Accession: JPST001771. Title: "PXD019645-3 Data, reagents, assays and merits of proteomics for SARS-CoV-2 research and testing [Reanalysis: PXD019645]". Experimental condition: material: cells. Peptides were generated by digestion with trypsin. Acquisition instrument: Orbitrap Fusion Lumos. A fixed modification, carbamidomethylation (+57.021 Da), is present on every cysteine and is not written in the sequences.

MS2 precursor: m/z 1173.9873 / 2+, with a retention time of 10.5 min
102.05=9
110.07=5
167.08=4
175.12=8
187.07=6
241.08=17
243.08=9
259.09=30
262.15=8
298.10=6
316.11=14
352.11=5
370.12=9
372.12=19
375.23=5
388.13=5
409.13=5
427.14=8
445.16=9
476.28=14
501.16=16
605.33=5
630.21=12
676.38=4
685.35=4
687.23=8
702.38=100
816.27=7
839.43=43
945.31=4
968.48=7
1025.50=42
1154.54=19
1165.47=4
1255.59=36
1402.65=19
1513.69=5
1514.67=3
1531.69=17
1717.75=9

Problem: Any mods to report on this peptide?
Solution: Yes, it carries cyclisation to pyroglutamate on the N-terminus.

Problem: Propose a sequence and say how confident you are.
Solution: [-17.0265]-QMEEEGEEFTEGEHPETLSR - 99%

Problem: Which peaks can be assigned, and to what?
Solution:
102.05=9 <Imm-E>
110.07=5 <Imm-H>
167.08=4 <?>
175.12=8 <y(1)+>
187.07=6 <int. EG>
241.08=17 <int. EE-H2O>
243.08=9 <b(2)+>
259.09=30 <int. EE>
262.15=8 <y(2)+>
298.10=6 <int. EEG-H2O>
316.11=14 <int. EEG>
352.11=5 <?>
370.12=9 <int. EEE-H2O>
372.12=19 <b(3)+>
375.23=5 <y(3)+>
388.13=5 <int. EEE>
409.13=5 <?>
427.14=8 <?>
445.16=9 <int. EEEG>
476.28=14 <y(4)+>
501.16=16 <b(4)+>
605.33=5 <y(5)+>
630.21=12 <b(5)+>
676.38=4 <?>
685.35=4 <y(6)-NH3+>
687.23=8 <b(6)+>
702.38=100 <y(6)+>
816.27=7 <b(7)+>
839.43=43 <y(7)+>
945.31=4 <b(8)+>
968.48=7 <y(8)+>
1025.50=42 <y(9)+>
1154.54=19 <y(10)+>
1165.47=4 <precursor-NH3++>
1255.59=36 <y(11)+>
1402.65=19 <y(12)+>
1513.69=5 <y(13)-H2O+>
1514.67=3 <y(13)-NH3+>
1531.69=17 <y(13)+>
1717.75=9 <y(15)+>

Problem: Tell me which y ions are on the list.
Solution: y1, y2, y3, y4, y5, y6, y7, y8, y9, y10, y11, y12, y13 and y15.

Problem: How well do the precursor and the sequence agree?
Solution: The error is +0.3 ppm, given a calculated m/z of 1173.9870.

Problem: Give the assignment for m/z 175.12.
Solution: m/z 175.12 is due to y(1)+, that is, the last residue (R), charge 1+.